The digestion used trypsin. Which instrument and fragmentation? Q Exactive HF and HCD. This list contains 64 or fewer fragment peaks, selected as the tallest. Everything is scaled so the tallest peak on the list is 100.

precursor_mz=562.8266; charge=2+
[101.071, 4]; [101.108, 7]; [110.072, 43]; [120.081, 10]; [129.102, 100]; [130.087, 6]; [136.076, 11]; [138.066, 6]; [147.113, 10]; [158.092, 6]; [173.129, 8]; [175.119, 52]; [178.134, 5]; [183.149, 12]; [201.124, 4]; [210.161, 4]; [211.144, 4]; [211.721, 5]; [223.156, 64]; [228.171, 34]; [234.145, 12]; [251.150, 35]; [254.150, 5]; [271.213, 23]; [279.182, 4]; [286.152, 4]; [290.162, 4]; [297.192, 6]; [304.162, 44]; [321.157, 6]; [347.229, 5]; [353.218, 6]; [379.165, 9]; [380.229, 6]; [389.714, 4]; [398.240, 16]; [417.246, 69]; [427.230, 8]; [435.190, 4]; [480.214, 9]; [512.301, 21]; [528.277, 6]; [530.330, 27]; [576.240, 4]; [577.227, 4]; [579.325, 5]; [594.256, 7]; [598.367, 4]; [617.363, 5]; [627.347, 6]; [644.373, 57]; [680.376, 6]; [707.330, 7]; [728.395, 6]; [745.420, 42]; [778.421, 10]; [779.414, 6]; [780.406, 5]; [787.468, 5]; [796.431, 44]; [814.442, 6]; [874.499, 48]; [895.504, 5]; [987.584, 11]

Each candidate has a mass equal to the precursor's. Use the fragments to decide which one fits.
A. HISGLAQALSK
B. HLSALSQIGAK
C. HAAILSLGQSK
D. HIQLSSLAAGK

Answer: A
Matched fragment ions of the b and y series: 11 for A, 5 for B, 3 for C and 6 for D.

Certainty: high
Interpreted peaks:
| m/z | ion |
|---|---|
| 147.113 | y1 |
| 234.145 | y2 |
| 347.229 | y3 |
| 617.363 | y6 |
| 787.468 | y8 |
| 874.499 | y9 |
| 987.584 | y10 |
| 251.150 | b2 |
| 579.325 | b6 |
| 778.421 | b8 |
| 389.714 | b8++ |
| 129.102 | y1-H2O |
| 130.087 | y1-NH3 |
| 223.156 | a2 |
| 101.071 | imm(Q) |
| 101.108 | imm(K) |
| 110.072 | imm(H) |